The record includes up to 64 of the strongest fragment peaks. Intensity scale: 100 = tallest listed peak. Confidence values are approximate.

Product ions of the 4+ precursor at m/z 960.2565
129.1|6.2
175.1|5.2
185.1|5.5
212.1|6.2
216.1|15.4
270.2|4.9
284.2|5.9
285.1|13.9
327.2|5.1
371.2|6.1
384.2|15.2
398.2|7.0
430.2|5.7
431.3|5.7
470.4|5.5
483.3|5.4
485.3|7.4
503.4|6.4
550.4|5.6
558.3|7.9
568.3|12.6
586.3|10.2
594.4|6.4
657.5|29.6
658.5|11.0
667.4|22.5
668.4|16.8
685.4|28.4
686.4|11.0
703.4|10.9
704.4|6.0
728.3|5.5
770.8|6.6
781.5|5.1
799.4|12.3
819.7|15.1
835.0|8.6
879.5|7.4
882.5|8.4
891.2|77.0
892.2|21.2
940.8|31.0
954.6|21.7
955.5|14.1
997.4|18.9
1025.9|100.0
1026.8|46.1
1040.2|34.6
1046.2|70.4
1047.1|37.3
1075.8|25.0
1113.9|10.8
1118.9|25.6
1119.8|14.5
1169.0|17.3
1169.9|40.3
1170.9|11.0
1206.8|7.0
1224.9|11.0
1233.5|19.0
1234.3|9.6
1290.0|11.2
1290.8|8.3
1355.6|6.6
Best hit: NTSVTTVPNMSQLQTSVGIVPTQAIATGPTADPEKRK
Certainty: 90%
Molecular formula: C163H277N47O57S; Monoisotopic mass: 3836.9942 Da; Cleavages seen: 13 of 36; Observed mass: 3836.997 Da
Assigned peaks: 1025.9 y20^2, 891.2 y17^2, 1046.2 y30^3, 940.8 y18^2, 657.5 y5, 685.4 b7-H2O, 1118.9 y22^2, 1233.5 y24^2, 997.4 y19^2, 1169.0 y23^2, 216.1 b2, 384.2 b4-H2O, 285.1 b3-H2O or y2-H2O, 1290.0 y25^2, 658.5 y5 M+1, 686.4 b7-H2O M+1, 703.4 b7, 586.3 b6-H2O, 485.3 b5-H2O, 1355.6 b13-H2O, 503.4 b5, 129.1 y1-H2O, 704.4 b7 M+1, 431.3 y3

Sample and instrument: The sample was sourced from Mus musculus. Experimental condition: strain: TX1072 female embryonic stem cell line or derived clone; material: embryonic stem cell nuclear extract; extract: anti-FLAG immunoprecipitation, on-bead digest. The protease here was trypsin. The instrument in this experiment was Orbitrap Fusion; ions were fragmented by HCD. Fragment m/z values are accurate only to about 0.5.